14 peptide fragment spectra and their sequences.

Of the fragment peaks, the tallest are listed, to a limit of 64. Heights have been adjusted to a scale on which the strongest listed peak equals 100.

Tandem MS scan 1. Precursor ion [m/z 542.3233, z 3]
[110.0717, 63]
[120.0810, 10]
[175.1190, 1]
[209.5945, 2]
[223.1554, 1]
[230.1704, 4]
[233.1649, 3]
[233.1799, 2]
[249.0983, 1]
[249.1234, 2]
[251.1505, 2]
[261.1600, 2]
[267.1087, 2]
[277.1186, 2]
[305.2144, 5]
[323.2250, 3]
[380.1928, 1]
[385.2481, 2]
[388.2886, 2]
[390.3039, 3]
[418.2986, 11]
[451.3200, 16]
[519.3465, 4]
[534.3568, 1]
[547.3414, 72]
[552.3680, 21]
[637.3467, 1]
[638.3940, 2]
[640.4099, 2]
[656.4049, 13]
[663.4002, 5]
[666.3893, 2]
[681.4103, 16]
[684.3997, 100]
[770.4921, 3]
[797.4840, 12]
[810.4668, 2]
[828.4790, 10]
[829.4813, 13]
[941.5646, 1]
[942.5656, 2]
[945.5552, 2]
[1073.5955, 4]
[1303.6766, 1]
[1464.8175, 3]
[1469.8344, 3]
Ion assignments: 451.3200 [y1 +K[+304.2071]], 552.3680 [y2 +T], 681.4103 [y3 +E], 828.4790 [y4 +F], 941.5646 [y5 +L], 418.2986 [b1 +[+304.2071]-L], 547.3414 [b2 +E], 684.3997 [b3 +H], 797.4840 [b4 +L], 1073.5955 [b6 +FE], 534.3568 [y2-H2O], 663.4002 [y3-H2O], 810.4668 [y4-H2O], 666.3893 [b3-H2O], 390.3039 [a1], 519.3465 [a2], 656.4049 [a3], 223.1554 [int(HL-CO)], 233.1649 [int(LF-CO)], 249.0983 [int(EH-H2O)], 249.1234 [int(FE-CO)], 251.1505 [int(HL)], 261.1600 [int(LF)], 267.1087 [int(EH)], 277.1186 [int(FE)], 380.1928 [int(EHL)], 110.0717 [H immonium], 120.0810 [F immonium], 305.2144 [tag ion]
Call: [+304.2071]-LEHLFETK[+304.2071]
Estimated probability: 99%

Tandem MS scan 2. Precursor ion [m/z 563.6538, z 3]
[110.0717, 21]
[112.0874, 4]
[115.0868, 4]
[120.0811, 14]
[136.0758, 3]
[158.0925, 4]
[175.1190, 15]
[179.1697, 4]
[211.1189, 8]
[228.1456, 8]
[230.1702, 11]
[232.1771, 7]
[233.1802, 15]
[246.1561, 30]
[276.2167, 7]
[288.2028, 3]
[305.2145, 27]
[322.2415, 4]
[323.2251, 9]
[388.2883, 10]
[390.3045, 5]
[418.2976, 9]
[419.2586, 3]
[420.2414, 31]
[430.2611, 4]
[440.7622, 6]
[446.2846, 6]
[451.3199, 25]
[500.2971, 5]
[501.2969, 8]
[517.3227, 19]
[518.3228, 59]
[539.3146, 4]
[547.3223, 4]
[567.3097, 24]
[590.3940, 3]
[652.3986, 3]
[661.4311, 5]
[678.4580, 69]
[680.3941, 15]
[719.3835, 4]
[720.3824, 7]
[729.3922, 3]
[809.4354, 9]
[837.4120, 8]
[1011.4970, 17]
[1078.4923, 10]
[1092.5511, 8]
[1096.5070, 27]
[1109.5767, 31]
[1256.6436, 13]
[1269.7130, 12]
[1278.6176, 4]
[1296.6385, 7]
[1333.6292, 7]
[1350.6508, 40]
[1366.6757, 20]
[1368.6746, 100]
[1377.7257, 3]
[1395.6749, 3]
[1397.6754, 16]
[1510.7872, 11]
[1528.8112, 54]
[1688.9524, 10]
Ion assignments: 451.3199 [y1 +K[+304.2071]], 678.4580 [y3 +AR], 440.7622 [y5++ +SD], 1269.7130 [y8 +FLE], 420.2414 [b1 +[+304.2071]-D], 567.3097 [b2 +F], 680.3941 [b3 +L], 809.4354 [b4 +E], 1011.4970 [b6 +SD], 590.3940 [y2-NH3], 661.4311 [y3-NH3], 539.3146 [a2], 652.3986 [a3], 1688.9524 [precursor], 112.0874 [R-NH3 immonium], 120.0811 [F immonium], 305.2145 [tag ion]
Call: [+304.2071]-DFLESDARK[+304.2071]
Estimated probability: 99%

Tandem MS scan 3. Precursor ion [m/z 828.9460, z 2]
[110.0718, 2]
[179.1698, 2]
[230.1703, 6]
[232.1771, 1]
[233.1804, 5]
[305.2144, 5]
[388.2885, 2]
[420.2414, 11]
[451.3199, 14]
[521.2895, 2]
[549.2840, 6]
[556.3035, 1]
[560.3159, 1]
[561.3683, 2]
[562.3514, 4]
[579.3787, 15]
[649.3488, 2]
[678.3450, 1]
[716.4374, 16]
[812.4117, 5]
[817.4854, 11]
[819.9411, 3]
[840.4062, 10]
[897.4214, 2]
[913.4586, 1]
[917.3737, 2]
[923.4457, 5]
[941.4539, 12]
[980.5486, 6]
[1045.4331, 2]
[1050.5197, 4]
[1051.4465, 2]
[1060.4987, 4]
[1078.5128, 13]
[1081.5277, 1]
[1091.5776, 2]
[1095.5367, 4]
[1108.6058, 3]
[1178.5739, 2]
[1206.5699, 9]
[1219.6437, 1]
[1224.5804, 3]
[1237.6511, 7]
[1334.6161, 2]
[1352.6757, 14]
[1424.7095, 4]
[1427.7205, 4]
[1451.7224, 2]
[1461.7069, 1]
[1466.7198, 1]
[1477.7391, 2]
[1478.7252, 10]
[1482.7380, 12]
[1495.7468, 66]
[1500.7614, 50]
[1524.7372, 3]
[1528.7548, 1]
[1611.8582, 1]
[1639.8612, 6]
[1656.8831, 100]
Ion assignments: 451.3199 [y1 +K[+304.2071]], 579.3787 [y2 +Q], 716.4374 [y3 +H], 817.4854 [y4 +T], 980.5486 [y5 +Y], 1108.6058 [y6 +Q], 1237.6511 [y7 +E], 420.2414 [b1 +[+304.2071]-D], 549.2840 [b2 +E], 840.4062 [b4 +QY], 941.4539 [b5 +T], 1078.5128 [b6 +H], 1206.5699 [b7 +Q], 561.3683 [y2-H2O], 562.3514 [y2-NH3], 1091.5776 [y6-NH3], 1219.6437 [y7-H2O], 923.4457 [b5-H2O], 1060.4987 [b6-H2O], 521.2895 [a2], 649.3488 [a3], 812.4117 [a4], 913.4586 [a5], 1050.5197 [a6], 1178.5739 [a7], 819.9411 [precursor-H2O++], 1656.8831 [precursor], 110.0718 [H immonium], 305.2144 [tag ion]
Call: [+304.2071]-DEQYTHQK[+304.2071]
Estimated probability: 99%

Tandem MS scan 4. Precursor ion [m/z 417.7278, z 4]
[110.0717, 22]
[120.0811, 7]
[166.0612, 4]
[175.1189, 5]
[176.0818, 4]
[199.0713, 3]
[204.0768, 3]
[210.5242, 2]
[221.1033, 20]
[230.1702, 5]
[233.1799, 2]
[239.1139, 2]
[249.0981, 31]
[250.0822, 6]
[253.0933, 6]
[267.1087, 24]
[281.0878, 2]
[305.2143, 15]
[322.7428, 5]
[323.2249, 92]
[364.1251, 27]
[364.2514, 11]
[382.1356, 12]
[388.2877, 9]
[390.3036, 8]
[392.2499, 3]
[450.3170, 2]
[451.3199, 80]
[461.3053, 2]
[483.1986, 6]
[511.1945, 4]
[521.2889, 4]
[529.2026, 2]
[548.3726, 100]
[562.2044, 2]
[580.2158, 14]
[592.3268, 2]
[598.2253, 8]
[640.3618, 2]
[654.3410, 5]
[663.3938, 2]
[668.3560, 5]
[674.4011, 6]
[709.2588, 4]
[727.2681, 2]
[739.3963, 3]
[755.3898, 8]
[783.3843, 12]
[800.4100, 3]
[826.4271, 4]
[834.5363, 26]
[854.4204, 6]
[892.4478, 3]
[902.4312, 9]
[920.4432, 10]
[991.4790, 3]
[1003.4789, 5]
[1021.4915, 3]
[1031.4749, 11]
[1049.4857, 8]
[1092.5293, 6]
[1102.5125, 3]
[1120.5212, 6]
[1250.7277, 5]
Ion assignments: 451.3199 [y1 +K[+304.2071]], 548.3726 [y2 +P], 920.4432 [b5], 1049.4857 [b6 +E], 1120.5212 [b7 +A], 902.4312 [b5-H2O], 1031.4749 [b6-H2O], 1102.5125 [b7-H2O], 892.4478 [a5], 1021.4915 [a6], 1092.5293 [a7], 110.0717 [H immonium], 120.0811 [F immonium], 305.2143 [tag ion]
Call: [+304.2071]-EHDFSEAPK[+304.2071]
Estimated probability: 95%

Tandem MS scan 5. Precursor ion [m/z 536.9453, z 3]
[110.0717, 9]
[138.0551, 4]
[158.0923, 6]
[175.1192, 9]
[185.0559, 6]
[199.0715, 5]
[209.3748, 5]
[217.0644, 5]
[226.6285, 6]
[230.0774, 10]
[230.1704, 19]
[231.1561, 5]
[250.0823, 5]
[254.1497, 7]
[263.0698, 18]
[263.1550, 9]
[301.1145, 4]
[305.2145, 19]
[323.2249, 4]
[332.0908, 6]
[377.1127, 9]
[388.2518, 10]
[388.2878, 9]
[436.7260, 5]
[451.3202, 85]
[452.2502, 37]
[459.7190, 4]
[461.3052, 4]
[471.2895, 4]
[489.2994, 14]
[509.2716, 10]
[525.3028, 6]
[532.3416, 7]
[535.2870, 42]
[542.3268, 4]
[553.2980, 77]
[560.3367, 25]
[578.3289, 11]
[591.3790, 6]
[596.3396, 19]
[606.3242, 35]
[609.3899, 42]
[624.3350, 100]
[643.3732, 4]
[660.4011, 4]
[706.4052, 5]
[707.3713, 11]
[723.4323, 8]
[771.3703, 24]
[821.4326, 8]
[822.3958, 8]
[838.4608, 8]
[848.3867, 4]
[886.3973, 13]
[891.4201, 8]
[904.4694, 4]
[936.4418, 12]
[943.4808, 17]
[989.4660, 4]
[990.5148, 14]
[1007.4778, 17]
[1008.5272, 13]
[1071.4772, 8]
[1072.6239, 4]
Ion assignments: 451.3202 [y1 +K[+304.2071]], 609.3899 [y3 +AS], 723.4323 [y4 +N], 838.4608 [y5 +D], 452.2502 [b1 +[+304.2071]-M[+15.9949]], 553.2980 [b2 +T], 624.3350 [b3 +A], 771.3703 [b4 +M[+15.9949]], 886.3973 [b5 +D], 1071.4772 [b7 +NA], 591.3790 [y3-H2O], 706.4052 [y4-NH3], 821.4326 [y5-NH3], 489.2994 [b2-CH4SO], 535.2870 [b2-H2O], 560.3367 [b3-CH4SO], 606.3242 [b3-H2O], 707.3713 [b4-CH4SO], 822.3958 [b5-CH4SO], 936.4418 [b6-CH4SO], 1007.4778 [b7-CH4SO], 525.3028 [a2], 596.3396 [a3], 230.0774 [int(DN)], 263.0698 [int(M[+15.9949]D)], 301.1145 [int(DNA)], 377.1127 [int(M[+15.9949]DN)], 305.2145 [tag ion]
Call: [+304.2071]-M[+15.9949]TAM[+15.9949]DNASK[+304.2071]
Estimated probability: 99%

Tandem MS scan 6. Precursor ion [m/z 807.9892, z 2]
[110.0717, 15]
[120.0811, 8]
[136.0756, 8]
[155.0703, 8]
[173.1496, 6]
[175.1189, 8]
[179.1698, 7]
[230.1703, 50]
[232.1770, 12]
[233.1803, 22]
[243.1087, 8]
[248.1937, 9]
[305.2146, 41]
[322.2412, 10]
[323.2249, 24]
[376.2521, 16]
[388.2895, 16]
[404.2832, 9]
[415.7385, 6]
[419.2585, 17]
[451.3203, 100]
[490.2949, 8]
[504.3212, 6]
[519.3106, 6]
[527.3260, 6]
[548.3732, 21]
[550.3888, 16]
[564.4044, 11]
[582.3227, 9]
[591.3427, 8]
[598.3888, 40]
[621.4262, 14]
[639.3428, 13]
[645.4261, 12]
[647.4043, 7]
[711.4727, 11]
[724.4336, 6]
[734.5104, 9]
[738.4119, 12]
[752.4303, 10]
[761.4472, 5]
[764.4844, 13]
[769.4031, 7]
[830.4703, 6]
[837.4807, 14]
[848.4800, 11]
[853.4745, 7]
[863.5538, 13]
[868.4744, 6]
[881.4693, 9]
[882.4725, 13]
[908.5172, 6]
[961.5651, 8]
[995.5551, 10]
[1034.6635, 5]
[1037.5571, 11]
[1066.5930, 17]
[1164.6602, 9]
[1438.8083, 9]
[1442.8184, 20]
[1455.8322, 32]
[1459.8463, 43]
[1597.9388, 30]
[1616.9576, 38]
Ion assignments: 451.3203 [y1 +K[+304.2071]], 550.3888 [y2 +V], 621.4262 [y3 +A], 734.5104 [y4 +L], 863.5538 [y5 +E], 419.2585 [b1 +[+304.2071]-N], 582.3227 [b2 +Y], 639.3428 [b3 +G], 752.4303 [b4 +I], 881.4693 [b5 +E], 1164.6602 [b8 +LAV], 724.4336 [a4], 853.4745 [a5], 136.0756 [Y immonium], 305.2146 [tag ion]
Call: [+304.2071]-NYGIELAVK[+304.2071]
Estimated probability: 99%

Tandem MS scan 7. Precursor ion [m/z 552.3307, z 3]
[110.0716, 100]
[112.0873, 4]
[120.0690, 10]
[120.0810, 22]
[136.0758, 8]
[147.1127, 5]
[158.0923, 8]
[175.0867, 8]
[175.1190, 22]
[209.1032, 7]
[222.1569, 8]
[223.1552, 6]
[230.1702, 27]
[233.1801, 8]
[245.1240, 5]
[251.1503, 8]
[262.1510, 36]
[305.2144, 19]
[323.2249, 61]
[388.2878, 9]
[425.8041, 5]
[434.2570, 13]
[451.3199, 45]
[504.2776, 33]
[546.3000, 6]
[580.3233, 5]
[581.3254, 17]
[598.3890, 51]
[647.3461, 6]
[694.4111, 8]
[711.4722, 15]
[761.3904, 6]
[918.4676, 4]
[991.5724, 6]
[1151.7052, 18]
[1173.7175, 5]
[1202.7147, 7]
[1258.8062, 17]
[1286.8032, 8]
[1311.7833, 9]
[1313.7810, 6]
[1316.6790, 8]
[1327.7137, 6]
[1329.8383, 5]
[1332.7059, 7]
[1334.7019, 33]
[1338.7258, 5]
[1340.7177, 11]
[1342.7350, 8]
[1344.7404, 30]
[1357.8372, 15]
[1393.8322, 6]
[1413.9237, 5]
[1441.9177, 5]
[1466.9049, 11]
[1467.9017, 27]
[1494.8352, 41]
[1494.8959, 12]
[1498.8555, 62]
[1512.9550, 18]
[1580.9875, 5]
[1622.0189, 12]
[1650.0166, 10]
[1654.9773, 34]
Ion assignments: 175.1190 [y1 +R], 262.1510 [y2 +S], 504.2776 [y4 +LE], 918.4676 [y7 +LWD], 425.8041 [b2++ +[+304.2071]-K[+304.2071]L], 1151.7052 [b4 +WD], 1393.8322 [b6 +LE], 158.0923 [y1-NH3], 245.1240 [y2-NH3], 1654.9773 [precursor], 112.0873 [R-NH3 immonium], 305.2144 [tag ion]
Call: [+304.2071]-K[+304.2071]LWDLESR
Estimated probability: 90%

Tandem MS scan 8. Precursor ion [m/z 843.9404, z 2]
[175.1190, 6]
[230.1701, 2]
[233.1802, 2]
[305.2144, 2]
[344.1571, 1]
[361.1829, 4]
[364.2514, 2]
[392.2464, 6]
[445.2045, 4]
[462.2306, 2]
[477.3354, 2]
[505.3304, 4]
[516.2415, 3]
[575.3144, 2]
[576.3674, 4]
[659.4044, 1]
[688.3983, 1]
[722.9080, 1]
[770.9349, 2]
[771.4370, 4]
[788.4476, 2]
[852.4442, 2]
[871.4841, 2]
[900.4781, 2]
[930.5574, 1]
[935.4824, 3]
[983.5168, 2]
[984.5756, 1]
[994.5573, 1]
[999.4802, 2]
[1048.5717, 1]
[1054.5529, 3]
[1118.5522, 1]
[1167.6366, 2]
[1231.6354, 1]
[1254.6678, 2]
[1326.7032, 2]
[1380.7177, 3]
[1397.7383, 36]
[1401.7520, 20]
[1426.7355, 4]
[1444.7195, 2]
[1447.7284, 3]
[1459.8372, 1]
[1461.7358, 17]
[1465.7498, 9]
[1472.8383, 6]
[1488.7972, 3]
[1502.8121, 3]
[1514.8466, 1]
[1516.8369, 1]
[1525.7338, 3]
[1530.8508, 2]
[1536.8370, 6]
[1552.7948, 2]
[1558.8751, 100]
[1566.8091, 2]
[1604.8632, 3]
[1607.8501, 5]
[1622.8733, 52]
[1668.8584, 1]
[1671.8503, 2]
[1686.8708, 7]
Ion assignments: 175.1190 [y1 +R], 361.1829 [y3 +GE], 462.2306 [y4 +T], 575.3144 [y5 +L], 688.3983 [y6 +I], 392.2464 [b1 +[+304.2071]-S], 505.3304 [b2 +L], 576.3674 [b3 +A], 852.4442 [b5 +M[+15.9949]E], 999.4802 [b6 +M[+15.9949]], 1326.7032 [b9 +ILT], 344.1571 [y3-NH3], 445.2045 [y4-NH3], 771.4370 [y7-CH4SO], 900.4781 [y8-CH4SO], 1118.5522 [y10-CH4SO], 1231.6354 [y11-CH4SO], 659.4044 [b4-CH4SO], 788.4476 [b5-CH4SO], 935.4824 [b6-CH4SO], 1048.5717 [b7-CH4SO], 364.2514 [a1], 477.3354 [a2], 1686.8708 [precursor], 305.2144 [tag ion]
Call: [+304.2071]-SLAM[+15.9949]EM[+15.9949]ILTGER
Estimated probability: 90%

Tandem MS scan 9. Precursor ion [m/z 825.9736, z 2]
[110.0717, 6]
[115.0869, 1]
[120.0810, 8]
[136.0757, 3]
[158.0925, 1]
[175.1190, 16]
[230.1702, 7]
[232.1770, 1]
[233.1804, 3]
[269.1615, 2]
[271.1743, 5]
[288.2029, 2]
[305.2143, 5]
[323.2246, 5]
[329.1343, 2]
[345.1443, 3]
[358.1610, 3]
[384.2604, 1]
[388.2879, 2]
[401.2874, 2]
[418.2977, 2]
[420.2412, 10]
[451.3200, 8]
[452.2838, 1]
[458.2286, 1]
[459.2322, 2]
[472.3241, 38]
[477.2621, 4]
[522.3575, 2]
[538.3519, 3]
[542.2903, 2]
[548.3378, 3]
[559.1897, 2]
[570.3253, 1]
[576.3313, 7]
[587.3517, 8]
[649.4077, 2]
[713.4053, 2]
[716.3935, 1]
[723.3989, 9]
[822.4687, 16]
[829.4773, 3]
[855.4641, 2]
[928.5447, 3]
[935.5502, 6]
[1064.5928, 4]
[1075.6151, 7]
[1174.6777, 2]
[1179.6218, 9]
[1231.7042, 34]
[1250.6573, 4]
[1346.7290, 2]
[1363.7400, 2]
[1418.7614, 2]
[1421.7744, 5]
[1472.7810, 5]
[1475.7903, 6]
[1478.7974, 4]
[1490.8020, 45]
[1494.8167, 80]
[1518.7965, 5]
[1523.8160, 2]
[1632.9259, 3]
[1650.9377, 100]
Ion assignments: 175.1190 [y1 +R], 288.2029 [y2 +L], 401.2874 [y3 +L], 472.3241 [y4 +A], 587.3517 [y5 +D], 716.3935 [y6 +E], 829.4773 [y7 +L], 928.5447 [y8 +V], 1075.6151 [y9 +F], 1174.6777 [y10 +V], 1231.7042 [y11 +G], 420.2412 [b1 +[+304.2071]-D], 477.2621 [b2 +G], 576.3313 [b3 +V], 723.3989 [b4 +F], 822.4687 [b5 +V], 935.5502 [b6 +L], 1064.5928 [b7 +E], 1179.6218 [b8 +D], 1250.6573 [b9 +A], 1363.7400 [b10 +L], 158.0925 [y1-NH3], 271.1743 [y2-NH3], 384.2604 [y3-NH3], 570.3253 [y5-NH3], 548.3378 [a3], 1650.9377 [precursor], 358.1610 [int(LED)], 120.0810 [F immonium], 305.2143 [tag ion]
Call: [+304.2071]-DGVFVLEDALLR
Estimated probability: 99%

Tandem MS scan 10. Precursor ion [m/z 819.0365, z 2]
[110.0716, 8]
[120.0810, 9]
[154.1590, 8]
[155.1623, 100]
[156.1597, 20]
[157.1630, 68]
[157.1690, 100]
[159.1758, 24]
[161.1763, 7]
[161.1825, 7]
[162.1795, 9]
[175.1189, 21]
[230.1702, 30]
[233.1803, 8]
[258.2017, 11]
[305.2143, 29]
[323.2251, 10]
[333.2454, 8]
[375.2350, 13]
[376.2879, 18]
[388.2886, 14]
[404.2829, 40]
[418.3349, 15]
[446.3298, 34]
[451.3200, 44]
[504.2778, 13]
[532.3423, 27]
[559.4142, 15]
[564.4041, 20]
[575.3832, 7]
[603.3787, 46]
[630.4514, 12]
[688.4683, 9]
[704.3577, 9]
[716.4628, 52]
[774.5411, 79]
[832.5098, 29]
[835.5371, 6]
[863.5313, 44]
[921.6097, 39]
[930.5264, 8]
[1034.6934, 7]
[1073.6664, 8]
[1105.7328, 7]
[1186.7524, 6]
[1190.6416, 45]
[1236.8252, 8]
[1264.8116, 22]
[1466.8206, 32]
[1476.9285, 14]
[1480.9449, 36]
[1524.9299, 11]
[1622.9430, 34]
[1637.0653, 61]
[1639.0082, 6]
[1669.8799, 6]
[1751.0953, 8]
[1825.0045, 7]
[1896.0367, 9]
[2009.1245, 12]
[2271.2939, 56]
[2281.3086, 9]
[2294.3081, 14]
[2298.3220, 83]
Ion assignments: 451.3200 [y1 +K[+304.2071]], 564.4041 [y2 +L], 774.5411 [y4 +PL], 921.6097 [y5 +F], 1034.6934 [y6 +I], 1105.7328 [y7 +A], 404.2829 [b1 +[+304.2071]-V], 532.3423 [b2 +Q], 603.3787 [b3 +A], 716.4628 [b4 +I], 863.5313 [b5 +F], 1073.6664 [b7 +PL], 1186.7524 [b8 +L], 376.2879 [a1], 575.3832 [a3], 688.4683 [a4], 835.5371 [a5], 1637.0653 [precursor], 120.0810 [F immonium], 305.2143 [tag ion]
Call: [+304.2071]-VQAIFPLLK[+304.2071]
Estimated probability: 99%

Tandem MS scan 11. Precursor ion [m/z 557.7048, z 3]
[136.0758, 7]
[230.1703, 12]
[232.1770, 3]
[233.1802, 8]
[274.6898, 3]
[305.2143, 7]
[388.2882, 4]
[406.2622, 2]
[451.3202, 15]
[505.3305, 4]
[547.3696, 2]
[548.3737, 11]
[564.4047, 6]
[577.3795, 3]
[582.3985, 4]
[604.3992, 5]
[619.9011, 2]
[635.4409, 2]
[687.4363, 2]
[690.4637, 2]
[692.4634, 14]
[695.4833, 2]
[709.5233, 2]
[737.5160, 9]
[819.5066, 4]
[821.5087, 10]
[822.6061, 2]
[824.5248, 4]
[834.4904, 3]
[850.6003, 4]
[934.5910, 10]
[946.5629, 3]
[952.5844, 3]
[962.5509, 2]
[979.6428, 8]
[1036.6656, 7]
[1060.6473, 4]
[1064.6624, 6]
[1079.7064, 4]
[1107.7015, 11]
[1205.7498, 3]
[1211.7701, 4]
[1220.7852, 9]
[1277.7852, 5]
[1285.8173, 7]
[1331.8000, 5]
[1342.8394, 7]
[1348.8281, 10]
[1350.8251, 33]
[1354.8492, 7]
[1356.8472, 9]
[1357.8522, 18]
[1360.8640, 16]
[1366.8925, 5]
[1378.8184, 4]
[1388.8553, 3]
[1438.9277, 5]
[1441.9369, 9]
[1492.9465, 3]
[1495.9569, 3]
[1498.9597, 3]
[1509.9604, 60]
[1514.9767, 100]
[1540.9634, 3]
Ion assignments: 451.3202 [y1 +K[+304.2071]], 564.4047 [y2 +L], 635.4409 [y3 +A], 692.4634 [y4 +G], 821.5087 [y5 +E], 934.5910 [y6 +L], 737.5160 [b1 +[+304.2071]-K[+304.2071]], 850.6003 [b2 +L], 979.6428 [b3 +E], 1036.6656 [b4 +G], 1107.7015 [b5 +A], 1220.7852 [b6 +L], 709.5233 [a1], 822.6061 [a2], 1079.7064 [a5], 305.2143 [tag ion]
Call: [+304.2071]-K[+304.2071]LEGALK[+304.2071]
Estimated probability: 99%

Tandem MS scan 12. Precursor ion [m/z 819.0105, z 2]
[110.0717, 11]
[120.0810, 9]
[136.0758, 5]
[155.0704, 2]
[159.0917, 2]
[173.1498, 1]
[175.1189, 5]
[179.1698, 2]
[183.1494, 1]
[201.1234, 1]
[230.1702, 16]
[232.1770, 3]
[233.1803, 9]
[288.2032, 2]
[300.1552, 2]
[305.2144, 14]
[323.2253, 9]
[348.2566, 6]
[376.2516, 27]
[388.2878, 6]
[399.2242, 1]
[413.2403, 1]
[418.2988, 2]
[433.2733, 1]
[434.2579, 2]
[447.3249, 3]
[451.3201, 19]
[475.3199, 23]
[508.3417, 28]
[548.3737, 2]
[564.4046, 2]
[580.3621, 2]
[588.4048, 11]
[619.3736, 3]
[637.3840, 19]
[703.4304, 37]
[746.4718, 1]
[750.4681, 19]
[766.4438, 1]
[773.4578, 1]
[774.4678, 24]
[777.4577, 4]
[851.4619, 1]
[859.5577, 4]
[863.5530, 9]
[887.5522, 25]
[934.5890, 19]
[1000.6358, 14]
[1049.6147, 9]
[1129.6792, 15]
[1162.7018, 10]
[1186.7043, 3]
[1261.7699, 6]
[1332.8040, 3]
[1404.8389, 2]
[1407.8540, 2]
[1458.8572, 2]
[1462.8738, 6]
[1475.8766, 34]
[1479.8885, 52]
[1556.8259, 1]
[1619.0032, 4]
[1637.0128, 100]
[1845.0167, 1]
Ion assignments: 451.3201 [y1 +K[+304.2071]], 508.3417 [y2 +G], 637.3840 [y3 +E], 750.4681 [y4 +L], 863.5530 [y5 +L], 934.5890 [y6 +A], 1049.6147 [y7 +D], 1162.7018 [y8 +L], 1261.7699 [y9 +V], 376.2516 [b1 +[+304.2071]-A], 475.3199 [b2 +V], 588.4048 [b3 +L], 703.4304 [b4 +D], 774.4678 [b5 +A], 887.5522 [b6 +L], 1000.6358 [b7 +L], 1129.6792 [b8 +E], 1186.7043 [b9 +G], 619.3736 [y3-H2O], 348.2566 [a1], 447.3249 [a2], 746.4718 [a5], 859.5577 [a6], 1637.0128 [precursor], 300.1552 [int(LDA)], 399.2242 [int(VLDA)], 413.2403 [int(LDAL)], 305.2144 [tag ion]
Call: [+304.2071]-AVLDALLEGK[+304.2071]
Estimated probability: 99%

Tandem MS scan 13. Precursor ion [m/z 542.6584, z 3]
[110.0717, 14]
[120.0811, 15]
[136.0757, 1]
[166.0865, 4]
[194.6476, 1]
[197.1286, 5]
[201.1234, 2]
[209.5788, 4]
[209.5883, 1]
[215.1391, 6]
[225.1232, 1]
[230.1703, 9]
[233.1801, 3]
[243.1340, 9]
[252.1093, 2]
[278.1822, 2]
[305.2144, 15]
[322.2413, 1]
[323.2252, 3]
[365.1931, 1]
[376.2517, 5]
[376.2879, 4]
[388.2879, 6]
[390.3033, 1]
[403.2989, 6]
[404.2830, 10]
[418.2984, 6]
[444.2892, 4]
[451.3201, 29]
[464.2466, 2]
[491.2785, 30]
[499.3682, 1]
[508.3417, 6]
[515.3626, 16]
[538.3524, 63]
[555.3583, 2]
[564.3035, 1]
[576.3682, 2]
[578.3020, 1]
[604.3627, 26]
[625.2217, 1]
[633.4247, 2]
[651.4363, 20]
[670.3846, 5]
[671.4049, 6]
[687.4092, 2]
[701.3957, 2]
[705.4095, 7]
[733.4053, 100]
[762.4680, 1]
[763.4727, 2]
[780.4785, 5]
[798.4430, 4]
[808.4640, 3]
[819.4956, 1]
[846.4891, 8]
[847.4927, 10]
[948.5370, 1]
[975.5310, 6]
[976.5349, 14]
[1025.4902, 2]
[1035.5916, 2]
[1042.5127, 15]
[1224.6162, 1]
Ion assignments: 451.3201 [y1 +K[+304.2071]], 538.3524 [y2 +S], 651.4363 [y3 +L], 780.4785 [y4 +E], 376.2517 [b1 +[+304.2071]-A], 491.2785 [b2 +D], 604.3627 [b3 +L], 733.4053 [b4 +E], 846.4891 [b5 +L], 975.5310 [b6 +E], 633.4247 [y3-H2O], 762.4680 [y4-H2O], 576.3682 [a3], 705.4095 [a4], 201.1234 [int(LS)], 215.1391 [int(LE-CO)], 225.1232 [int(LE-H2O)], 243.1340 [int(LE)], 305.2144 [tag ion]
Call: [+304.2071]-ADLELELSK[+304.2071]
Estimated probability: 99%

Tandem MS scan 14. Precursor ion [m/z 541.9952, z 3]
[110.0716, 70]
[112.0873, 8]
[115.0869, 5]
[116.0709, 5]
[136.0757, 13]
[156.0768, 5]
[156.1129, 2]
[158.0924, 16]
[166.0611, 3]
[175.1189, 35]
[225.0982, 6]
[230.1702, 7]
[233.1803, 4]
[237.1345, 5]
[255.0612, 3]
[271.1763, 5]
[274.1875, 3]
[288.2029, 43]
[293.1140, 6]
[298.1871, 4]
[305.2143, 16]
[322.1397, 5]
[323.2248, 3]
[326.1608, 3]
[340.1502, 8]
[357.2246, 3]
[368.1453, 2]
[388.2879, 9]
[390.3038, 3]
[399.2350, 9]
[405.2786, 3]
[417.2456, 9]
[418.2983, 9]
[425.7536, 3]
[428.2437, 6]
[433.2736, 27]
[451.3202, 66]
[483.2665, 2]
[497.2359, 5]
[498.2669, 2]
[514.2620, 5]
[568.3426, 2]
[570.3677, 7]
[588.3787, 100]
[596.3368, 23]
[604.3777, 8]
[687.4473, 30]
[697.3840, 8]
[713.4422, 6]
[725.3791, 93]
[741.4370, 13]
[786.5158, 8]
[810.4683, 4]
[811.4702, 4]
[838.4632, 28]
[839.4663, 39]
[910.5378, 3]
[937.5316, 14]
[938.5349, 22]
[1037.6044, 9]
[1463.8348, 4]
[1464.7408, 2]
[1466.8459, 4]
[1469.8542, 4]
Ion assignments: 451.3202 [y1 +K[+304.2071]], 588.3787 [y2 +H], 687.4473 [y3 +V], 786.5158 [y4 +V], 433.2736 [b1 +[+304.2071]-Q], 596.3368 [b2 +Y], 725.3791 [b3 +E], 838.4632 [b4 +L], 937.5316 [b5 +V], 570.3677 [y2-H2O], 405.2786 [a1], 568.3426 [a2], 697.3840 [a3], 810.4683 [a4], 237.1345 [int(VH)], 293.1140 [int(YE)], 110.0716 [H immonium], 136.0757 [Y immonium], 305.2143 [tag ion]
Call: [+304.2071]-QYELVVHK[+304.2071]
Estimated probability: 99%

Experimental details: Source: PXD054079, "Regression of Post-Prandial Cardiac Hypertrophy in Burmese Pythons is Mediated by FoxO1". The material is from Python bivittatus. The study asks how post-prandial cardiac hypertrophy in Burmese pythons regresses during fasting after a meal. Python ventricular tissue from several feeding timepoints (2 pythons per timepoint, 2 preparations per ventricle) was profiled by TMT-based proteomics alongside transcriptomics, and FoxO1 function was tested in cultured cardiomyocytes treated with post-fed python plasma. Protein cleavage by trypsin. Tandem mass spectra were obtained on Q Exactive HF-X. Multiply charged fragments may be listed at their singly charged m/z, since the data were charge-deconvoluted.